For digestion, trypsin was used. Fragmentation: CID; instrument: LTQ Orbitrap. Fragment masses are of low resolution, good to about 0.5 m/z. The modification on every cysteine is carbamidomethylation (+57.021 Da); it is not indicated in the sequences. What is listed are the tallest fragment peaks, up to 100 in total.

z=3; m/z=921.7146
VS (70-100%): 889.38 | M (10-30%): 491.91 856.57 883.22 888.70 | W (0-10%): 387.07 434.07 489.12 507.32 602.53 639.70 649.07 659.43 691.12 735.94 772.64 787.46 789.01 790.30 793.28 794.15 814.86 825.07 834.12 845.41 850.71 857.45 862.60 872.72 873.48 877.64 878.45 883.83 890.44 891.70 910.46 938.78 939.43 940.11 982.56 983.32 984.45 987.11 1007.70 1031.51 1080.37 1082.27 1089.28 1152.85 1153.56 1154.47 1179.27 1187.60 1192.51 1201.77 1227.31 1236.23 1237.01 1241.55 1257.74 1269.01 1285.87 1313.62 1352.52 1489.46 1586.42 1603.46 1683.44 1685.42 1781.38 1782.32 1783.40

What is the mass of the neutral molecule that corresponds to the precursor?
The neutral mass is 2762.122 Da, from (m/z − 1.00728) × 3.

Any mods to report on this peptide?
Yes, the peptide bears phosphorylation on S3 and phosphorylation on S7.

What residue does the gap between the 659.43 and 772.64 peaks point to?
The residue mass of leucine or isoleucine (L/I) is 113.08, which matches the gap of 113.21.

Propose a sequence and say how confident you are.
HGS(ph)GADS(ph)DYENTQSGDPLLGLEGKR (confidence 90%)

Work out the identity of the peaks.
y6: 659.43
y7: 772.64
y9: 982.56
y9++: 491.91
y14++: 735.94
y15++: 793.28
y19++: 1080.37
y22++: 1201.77
y24++: 1313.62
b15++: 834.12
b16: 1781.38
b17++: 940.11
y23-H3PO4++: 1236.23
b16-NH3++: 883.22
parent-H3PO4+++: 889.38
b16 iso1: 1782.32

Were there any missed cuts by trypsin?
Missed cleavages: 1; C-terminal to K24.

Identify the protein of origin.
ARF GTPase-activating protein GIT1 (Git1, Q68FF6), residues 599 to 623.